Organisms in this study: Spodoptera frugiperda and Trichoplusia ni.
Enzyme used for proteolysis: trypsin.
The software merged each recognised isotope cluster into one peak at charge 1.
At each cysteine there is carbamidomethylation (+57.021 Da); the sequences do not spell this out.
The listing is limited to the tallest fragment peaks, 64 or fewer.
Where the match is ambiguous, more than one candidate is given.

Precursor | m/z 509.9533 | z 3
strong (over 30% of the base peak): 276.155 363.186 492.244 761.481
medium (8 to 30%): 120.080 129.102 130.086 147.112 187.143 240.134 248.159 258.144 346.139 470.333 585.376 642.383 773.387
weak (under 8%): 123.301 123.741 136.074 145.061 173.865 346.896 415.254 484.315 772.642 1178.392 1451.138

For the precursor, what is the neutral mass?
1526.838 Da. Working: subtract the proton mass 1.00728 from the m/z, then multiply by 3.

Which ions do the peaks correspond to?
- 147.112: y1
- 187.143: y3²⁺
- 470.333: y4
- 642.383: y6
- 484.315: b4
- 773.387: b6
- 129.102: y1-H2O
- 130.086: y1-NH3

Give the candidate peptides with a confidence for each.
KLELECLGDPLLK
Posterior probability: 98%
Other contenders: none close

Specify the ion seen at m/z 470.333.
The peak at m/z 470.333 is the ion y4, which here means the last 4 residues (PLLK), charge 1+.

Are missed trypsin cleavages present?
The chain stayed uncut after K1, which makes 1.

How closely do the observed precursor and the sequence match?
We calculate m/z 509.9532, so the error is +0.2 ppm.